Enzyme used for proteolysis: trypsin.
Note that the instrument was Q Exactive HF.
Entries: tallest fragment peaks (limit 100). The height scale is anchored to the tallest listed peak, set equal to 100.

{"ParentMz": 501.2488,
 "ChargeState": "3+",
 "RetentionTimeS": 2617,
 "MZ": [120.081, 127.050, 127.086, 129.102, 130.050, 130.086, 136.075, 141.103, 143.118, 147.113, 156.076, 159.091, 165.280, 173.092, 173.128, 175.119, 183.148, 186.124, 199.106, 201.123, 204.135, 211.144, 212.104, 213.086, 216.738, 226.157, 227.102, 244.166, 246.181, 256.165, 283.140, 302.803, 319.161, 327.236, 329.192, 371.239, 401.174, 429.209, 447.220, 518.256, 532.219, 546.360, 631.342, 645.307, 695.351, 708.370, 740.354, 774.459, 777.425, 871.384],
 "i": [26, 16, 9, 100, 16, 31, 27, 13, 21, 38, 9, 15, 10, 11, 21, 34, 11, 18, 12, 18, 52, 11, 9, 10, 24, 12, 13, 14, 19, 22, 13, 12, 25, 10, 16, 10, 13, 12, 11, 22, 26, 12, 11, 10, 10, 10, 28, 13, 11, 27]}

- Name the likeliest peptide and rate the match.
  - MDERIPEIAQDGK (prob. 0.99)

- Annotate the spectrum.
  147.11 y1 +K; 204.14 y2 +G; 319.16 y3 +D; 447.22 y4 +Q; 518.26 y5 +A; 631.34 y6 +I; 532.22 b4; 645.31 b5 +I; 129.10 y1-H2O; 130.09 y1-NH3; 186.12 y2-H2O; 429.21 y4-H2O